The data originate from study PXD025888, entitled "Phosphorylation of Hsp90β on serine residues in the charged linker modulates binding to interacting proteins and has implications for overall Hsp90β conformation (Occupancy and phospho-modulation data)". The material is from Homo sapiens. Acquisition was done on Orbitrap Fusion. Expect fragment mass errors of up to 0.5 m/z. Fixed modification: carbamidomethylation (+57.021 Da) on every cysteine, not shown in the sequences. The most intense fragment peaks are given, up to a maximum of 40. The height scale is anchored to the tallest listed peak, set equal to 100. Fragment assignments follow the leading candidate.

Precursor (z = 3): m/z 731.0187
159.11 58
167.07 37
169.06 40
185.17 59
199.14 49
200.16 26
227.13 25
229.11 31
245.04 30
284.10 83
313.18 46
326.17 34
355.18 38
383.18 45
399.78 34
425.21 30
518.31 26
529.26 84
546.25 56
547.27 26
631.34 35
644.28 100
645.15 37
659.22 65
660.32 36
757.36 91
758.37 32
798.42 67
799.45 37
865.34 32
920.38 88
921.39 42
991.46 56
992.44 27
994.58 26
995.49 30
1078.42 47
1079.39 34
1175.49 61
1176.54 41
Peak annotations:
185.17: y_1+ +R(+10)
313.18: y_2+ +Q
529.26: y_4+ +SE
644.28: y_5+ +D
757.36: y_6+ +L
920.38: y_7+ +Y
991.46: y_8+ +A
1078.42: y_9+ +S
1175.49: y_10+ +P
169.06: b_2+ +PA
284.10: b_3+ +D
383.18: b_4+ +V
546.25: b_5+ +Y
659.22: b_6+ +L
167.07: y_1-H2O+
425.21: y_3-NH3+
518.31: a_5+
547.27: b_5+ isotope
645.15: y_5+ isotope
660.32: b_6+ isotope
758.37: y_6+ isotope
921.39: y_7+ isotope
992.44: y_8+ isotope
1079.39: y_9+ isotope
1176.54: y_10+ isotope
Top hit: PADVYLIDEPSAYLDSEQR(+10)
How sure: 99%
Formula: C90[13C]6H145N19[15N]4O35; Intensity explained: 70%; Bond coverage: 14 of 18; Source protein: ATP-binding cassette sub-family E member 1 (ABCE1, P61221); Residues the ladder does not order: P1-A2, I7-E9, S16-E17